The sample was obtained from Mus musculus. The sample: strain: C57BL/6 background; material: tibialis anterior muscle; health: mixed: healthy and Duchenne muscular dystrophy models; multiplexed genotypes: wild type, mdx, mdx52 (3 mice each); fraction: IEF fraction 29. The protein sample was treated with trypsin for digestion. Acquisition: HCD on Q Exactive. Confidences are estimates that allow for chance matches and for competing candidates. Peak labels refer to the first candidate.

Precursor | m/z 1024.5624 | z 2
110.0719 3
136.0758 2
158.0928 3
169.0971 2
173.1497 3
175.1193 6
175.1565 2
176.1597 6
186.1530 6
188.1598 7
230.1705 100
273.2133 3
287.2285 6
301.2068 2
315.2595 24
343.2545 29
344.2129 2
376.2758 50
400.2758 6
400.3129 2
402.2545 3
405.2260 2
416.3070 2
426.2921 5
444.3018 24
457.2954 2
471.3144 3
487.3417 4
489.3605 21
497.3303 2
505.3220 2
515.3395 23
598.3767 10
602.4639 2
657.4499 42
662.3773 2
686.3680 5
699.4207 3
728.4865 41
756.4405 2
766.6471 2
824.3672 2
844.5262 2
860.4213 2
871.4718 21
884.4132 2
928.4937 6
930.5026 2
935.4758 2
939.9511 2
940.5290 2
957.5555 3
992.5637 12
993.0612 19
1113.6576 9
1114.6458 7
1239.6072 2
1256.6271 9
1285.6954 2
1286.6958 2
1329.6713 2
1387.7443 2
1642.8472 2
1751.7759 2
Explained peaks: 376.28 = y1 +K[TMT6plex], 489.36 = y2 +L, 657.45 = y4 +PA, 728.49 = y5 +A, 957.56 = y7 +ND, 1113.66 = y9 +GV, 1285.70 = y11 +GD, 343.25 = b1 +[TMT6plex]-I, 444.30 = b2 +T, 515.34 = b3 +A, 662.38 = b4 +M[Oxidation], 935.48 = b7 +TGD, 940.53 = y7-NH3, 426.29 = b2-H2O, 497.33 = b3-H2O, 598.38 = b4-CH4SO, 699.42 = b5-CH4SO, 756.44 = b6-CH4SO, 871.47 = b7-CH4SO, 928.49 = b8-CH4SO, 1256.63 = b11-CH4SO, 315.26 = a1, 416.31 = a2, 487.34 = a3, 992.56 = p-CH4SO²⁺, 169.10 = AP internal, 230.17 = intact tag, 993.06 = p-CH4SO²⁺ M+1, 1286.70 = y11 M+1
Best match: [TMT6plex]-ITAM[Oxidation]TGDGVNDAPALK[TMT6plex] [99%]
Modified residues: a TMT 6/10/11-plex tag on the N-terminus, oxidation on M4 and a TMT 6/10/11-plex tag on K16 | Mass error: +3.8 ppm | Share of listed intensity explained: 82% | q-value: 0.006 | Observed mass: 2047.110 Da | Cleavage: one end was not made by the enzyme